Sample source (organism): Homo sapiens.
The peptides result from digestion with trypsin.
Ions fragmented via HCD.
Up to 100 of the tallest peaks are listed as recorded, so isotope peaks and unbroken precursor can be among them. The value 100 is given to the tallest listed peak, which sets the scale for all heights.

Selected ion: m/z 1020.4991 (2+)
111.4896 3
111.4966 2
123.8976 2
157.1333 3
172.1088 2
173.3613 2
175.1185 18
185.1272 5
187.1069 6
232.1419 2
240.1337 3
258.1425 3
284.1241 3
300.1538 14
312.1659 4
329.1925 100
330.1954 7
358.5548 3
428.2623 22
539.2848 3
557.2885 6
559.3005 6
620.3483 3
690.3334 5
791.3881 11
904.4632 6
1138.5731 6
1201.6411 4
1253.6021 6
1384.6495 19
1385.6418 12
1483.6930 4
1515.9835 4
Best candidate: LADVSAVMDSFLTMMVPGR
Confidence: 0.99
Formula: C88H146N22O27S3; Backbone bonds with an ion: 14 of 18; Protein match: Fibronectin type III domain-containing protein 11 (FNDC11, Q9BVV2); Protein's organism: Homo sapiens; Order taken from the database: L1-A2, V4-A6, S10-F11
Fragment assignments: y3 at 329.1925, y4 at 428.2623, y12 at 1384.6495, y1 at 175.1185, b3 at 300.1538, y12 isotope at 1385.6418, y7 at 791.3881, y3 isotope at 330.1954, y5 at 559.3005, internal VS at 187.1069, y10 at 1138.5731, b6 at 557.2885, y8 at 904.4632, y11 at 1253.6021, y6 at 690.3334, b2 at 185.1272, y13 at 1483.6930, y3-NH3 at 312.1659, b6-H2O at 539.2848, a2 at 157.1333, internal VSA-H2O at 240.1337, internal VSA at 258.1425, y2 at 232.1419